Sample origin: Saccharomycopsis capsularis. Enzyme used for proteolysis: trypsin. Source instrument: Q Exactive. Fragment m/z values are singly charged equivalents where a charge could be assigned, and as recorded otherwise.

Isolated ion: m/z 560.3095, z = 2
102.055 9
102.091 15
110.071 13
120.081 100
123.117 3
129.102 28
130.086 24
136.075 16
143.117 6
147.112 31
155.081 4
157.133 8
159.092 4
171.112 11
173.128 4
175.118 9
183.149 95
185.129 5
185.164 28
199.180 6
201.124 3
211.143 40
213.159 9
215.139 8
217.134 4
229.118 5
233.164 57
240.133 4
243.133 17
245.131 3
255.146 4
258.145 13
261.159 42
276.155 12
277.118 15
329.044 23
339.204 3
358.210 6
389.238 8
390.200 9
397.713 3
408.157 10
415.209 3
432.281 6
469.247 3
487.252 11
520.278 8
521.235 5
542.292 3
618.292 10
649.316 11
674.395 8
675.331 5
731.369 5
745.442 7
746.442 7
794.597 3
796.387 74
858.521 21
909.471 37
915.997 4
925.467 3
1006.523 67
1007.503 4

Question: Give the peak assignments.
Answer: Imm-F 120.081 | a2 183.149 | y6 796.387 | y8 1006.523 | int LF-CO 233.164 | int LF 261.159 | b2 211.143 | y7 909.471 | y1 147.112 | y1-H2O 129.102 | y1-NH3 130.086 | int IE 243.133 | int FE 277.118 | y2-H2O 258.145 | y2 276.155 | int PLFE 487.252 | y5 649.316 | int PLFEM 618.292 | int FEM 408.157 | Imm-E 102.055 | int LFE 390.200 | int IE-CO 215.139 | y4 520.278 | y3 389.238 | int PLF 358.210 | b6 731.369 | int MI-CO 217.134 | int MI 245.131

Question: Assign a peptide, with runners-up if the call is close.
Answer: IPLFEMIEK
Chance of being right: 0.99

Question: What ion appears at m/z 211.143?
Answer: Peak m/z 211.143 -> b2: the first 2 residues (IP), charge 1+.

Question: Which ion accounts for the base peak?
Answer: The ion at m/z 120.081 is Imm-F, corresponding to the immonium ion of phenylalanine.

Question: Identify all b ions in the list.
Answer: b2 and b6.